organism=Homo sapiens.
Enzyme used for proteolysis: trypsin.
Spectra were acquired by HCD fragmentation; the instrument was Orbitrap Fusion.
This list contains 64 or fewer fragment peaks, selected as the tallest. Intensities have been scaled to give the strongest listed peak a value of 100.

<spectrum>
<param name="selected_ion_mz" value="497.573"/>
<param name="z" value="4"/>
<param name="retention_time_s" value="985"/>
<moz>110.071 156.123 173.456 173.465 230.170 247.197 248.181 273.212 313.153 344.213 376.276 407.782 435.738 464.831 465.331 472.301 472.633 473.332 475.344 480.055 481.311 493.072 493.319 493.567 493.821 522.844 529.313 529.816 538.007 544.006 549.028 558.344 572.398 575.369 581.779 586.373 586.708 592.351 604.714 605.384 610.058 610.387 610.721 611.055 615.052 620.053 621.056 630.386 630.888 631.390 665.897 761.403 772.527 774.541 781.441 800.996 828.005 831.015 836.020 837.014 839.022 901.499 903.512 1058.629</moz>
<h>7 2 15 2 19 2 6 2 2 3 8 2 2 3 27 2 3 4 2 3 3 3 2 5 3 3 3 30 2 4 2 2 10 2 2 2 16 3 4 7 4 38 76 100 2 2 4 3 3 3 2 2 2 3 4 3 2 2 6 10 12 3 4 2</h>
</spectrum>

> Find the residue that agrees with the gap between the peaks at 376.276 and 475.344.
Here the gap is 99.068, a match for valine (V) with its residue mass of 99.068.

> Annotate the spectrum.
mz,ion
376.276,y1
475.344,y2
572.398,y3
465.331,y4^2
522.844,y5^2
344.213,b1
407.782,b3^2
472.301,b4^2
1058.629,b5
529.816,b5^2
472.633,b6^3
538.007,b8^3
493.072,prec-H2O^4
493.319,prec-NH3^4
230.170,intact tag
493.567,prec-NH3^4 iso1
493.821,prec-NH3^4 iso2

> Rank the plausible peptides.
[+229.1629]-NLK[+229.1629]EDK[+229.1629]PVK[+229.1629], probability 99%

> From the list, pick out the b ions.
b1, b3, b4, b5, b6 and b8.

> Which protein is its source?
Cilia- and flagella-associated protein 70 (CFAP70, Q5T0N1), residues 410 to 418.